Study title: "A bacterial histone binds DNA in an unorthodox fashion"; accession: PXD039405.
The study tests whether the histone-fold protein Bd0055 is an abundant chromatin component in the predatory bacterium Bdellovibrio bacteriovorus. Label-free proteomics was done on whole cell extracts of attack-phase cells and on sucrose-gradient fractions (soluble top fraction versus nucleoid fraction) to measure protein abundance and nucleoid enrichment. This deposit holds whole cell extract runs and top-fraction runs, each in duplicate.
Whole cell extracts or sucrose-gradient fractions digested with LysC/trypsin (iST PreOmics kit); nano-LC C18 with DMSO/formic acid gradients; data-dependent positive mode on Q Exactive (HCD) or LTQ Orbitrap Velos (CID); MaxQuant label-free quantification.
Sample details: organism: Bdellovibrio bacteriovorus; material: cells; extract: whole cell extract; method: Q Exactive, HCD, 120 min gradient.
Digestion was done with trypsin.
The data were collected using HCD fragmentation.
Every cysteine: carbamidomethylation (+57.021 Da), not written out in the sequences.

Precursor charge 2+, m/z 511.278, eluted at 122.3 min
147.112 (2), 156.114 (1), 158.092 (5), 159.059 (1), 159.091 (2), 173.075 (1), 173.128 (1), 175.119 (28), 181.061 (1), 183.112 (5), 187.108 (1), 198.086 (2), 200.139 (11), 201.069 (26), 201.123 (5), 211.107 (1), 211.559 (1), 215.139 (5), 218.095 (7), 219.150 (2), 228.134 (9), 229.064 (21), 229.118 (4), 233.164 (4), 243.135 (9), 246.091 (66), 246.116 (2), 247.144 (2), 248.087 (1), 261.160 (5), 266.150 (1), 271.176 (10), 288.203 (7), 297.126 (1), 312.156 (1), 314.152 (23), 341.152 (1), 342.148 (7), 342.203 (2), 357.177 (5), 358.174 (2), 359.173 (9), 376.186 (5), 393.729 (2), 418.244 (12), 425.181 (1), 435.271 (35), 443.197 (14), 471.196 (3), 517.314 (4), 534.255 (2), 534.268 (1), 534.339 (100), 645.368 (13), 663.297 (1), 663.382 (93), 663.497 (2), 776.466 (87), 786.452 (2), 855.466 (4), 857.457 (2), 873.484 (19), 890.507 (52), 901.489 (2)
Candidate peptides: {"MNLEVFLR": "confident, 99%"}
Share of listed intensity explained: 85% | Backbone bonds with an ion: 7 of 7 | Taxon: Bdellovibrio bacteriovorus | Measured neutral mass: 1020.541 Da
Explained peaks: 175.12 y1 | 288.20 y2 | 435.27 y3 | 534.34 y4 | 663.38 y5 | 776.47 y6 | 890.51 y7 | 246.09 b2 | 359.17 b3 | 158.09 y1-NH3 | 271.18 y2-NH3 | 418.24 y3-NH3 | 517.31 y4-NH3 | 645.37 y5-H2O | 873.48 y7-NH3 | 229.06 b2-NH3 | 342.15 b3-NH3 | 218.10 a2 | 200.14 internal NL-CO | 201.12 internal EV-CO | 211.11 internal EV-H2O | 215.14 internal LE-CO | 219.15 internal VF-CO | 228.13 internal NL | 229.12 internal EV | 233.16 internal FL-CO | 243.14 internal LE | 247.14 internal VF | 261.16 internal FL | 342.20 internal LEV | 357.18 internal NLE | 358.17 internal EVF-H2O | 376.19 internal EVF